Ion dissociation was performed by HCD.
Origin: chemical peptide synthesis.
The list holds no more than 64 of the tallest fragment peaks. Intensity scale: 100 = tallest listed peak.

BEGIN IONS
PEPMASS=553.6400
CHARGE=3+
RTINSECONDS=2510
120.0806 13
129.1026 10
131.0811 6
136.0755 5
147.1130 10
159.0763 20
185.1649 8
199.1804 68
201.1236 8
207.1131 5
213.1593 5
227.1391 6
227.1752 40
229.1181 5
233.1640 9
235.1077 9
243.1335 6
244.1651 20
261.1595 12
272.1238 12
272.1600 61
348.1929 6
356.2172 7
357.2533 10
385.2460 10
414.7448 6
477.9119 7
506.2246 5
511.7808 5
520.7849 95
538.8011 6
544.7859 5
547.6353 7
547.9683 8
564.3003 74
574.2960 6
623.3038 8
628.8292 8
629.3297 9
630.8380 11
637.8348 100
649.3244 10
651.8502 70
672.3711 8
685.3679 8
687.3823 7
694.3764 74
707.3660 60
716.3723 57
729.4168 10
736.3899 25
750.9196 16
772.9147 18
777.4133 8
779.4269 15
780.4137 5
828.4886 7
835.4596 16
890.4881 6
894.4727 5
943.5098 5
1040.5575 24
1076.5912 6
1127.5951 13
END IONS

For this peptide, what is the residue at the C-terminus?
K = lysine.

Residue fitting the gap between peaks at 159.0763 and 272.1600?
The observed gap, 113.0837, agrees with the residue mass of leucine or isoleucine (L/I), 113.0841.

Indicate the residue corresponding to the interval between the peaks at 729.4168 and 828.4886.
The two peaks differ by 99.0718; this matches valine (V), residue mass 99.0684.

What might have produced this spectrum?
TGLLFSPDVDEKLPK - secure, 99%

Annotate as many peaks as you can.
| m/z | ion |
|---|---|
| 147.1130 | y1 |
| 244.1651 | y2 |
| 357.2533 | y3 |
| 729.4168 | y6 |
| 828.4886 | y7 |
| 414.7448 | y7^2 |
| 943.5098 | y8 |
| 1040.5575 | y9 |
| 520.7849 | y9^2 |
| 1127.5951 | y10 |
| 564.3003 | y10^2 |
| 637.8348 | y11^2 |
| 694.3764 | y12^2 |
| 750.9196 | y13^2 |
| 779.4269 | y14^2 |
| 159.0763 | b2 |
| 272.1600 | b3 |
| 385.2460 | b4 |
| 129.1026 | y1-H2O |
| 227.1391 | y2-NH3 |
| 511.7808 | y9-H2O^2 |
| 628.8292 | y11-H2O^2 |
| 685.3679 | y12-H2O^2 |
| 131.0811 | a2 |
| 547.6353 | precursor-H2O^3 |
| 547.9683 | precursor-NH3^3 |
| 199.1804 | internal LL-CO |
| 207.1131 | internal FS-CO |
| 227.1752 | internal LL |
| 233.1640 | internal LF-CO |
| 235.1077 | internal FS |
| 261.1595 | internal LF |
| 348.1929 | internal LFS |
| 120.0806 | imm(F) |
| 629.3297 | y11-H2O^2 13C |

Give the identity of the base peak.
m/z 637.8348 is y11^2: the last 11 residues (FSPDVDEKLPK), charge 2+.

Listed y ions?
y1, y2, y3, y6, y7, y8, y9, y10, y11, y12, y13 and y14.